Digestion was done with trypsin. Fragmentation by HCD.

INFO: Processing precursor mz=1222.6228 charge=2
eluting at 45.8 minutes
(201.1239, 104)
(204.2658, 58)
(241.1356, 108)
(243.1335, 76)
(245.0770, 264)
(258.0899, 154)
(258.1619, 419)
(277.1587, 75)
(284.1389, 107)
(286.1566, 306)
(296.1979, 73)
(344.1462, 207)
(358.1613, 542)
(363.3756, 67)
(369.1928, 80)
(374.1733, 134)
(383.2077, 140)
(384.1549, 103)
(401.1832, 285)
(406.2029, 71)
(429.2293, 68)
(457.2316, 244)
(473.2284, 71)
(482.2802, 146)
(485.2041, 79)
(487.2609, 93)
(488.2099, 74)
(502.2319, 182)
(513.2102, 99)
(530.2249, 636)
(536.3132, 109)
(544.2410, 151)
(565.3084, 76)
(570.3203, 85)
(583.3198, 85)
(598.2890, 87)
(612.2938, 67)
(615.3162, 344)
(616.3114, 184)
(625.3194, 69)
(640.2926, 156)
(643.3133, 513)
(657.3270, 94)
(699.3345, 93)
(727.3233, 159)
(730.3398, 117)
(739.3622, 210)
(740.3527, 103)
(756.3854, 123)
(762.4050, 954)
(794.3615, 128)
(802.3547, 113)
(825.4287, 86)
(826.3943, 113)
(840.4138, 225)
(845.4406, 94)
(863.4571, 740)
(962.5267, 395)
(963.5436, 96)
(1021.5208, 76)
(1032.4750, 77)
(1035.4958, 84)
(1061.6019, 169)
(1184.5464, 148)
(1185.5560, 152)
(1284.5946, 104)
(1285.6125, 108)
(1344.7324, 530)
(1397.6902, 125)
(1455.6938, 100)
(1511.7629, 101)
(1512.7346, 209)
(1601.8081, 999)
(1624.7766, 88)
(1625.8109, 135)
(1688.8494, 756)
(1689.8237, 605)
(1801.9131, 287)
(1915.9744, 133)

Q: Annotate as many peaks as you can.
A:
* 536.3132 = y4
* 762.4050 = y6
* 863.4571 = y7
* 962.5267 = y8
* 1061.6019 = y9
* 1344.7324 = y11
* 1601.8081 = y13
* 1688.8494 = y14
* 1801.9131 = y15
* 286.1566 = b2
* 401.1832 = b3
* 530.2249 = b4
* 643.3133 = b5
* 756.3854 = b6
* 845.4406 = y7-H2O
* 825.4287 = b7-H2O
* 258.1619 = a2
* 502.2319 = a4
* 615.3162 = a5
* 201.1239 = IS internal
* 243.1335 = EI internal
* 245.0770 = DE internal
* 258.0899 = PC(+57.02) internal
* 284.1389 = PW internal
* 344.1462 = VDE internal
* 358.1613 = DEI internal
* 374.1733 = PEF internal
* 383.2077 = PWV internal
* 457.2316 = VDEI internal
* 482.2802 = PWVV internal
* 487.2609 = PEFL internal
* 640.2926 = PC(+57.02)PWV internal
* 739.3622 = PC(+57.02)PWVV internal

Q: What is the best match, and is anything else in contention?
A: WVDEIISPC(+57.02)PWVVTPEFLEK
Match confidence: high, 99%
Could also be: nothing close

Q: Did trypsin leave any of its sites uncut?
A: None.

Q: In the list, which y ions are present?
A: y4, y6, y7, y8, y9, y11, y13, y14 and y15.

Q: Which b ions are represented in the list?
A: b2, b3, b4, b5 and b6.

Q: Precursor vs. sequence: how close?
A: Calculated m/z: 1222.6140; error: +7.2 ppm.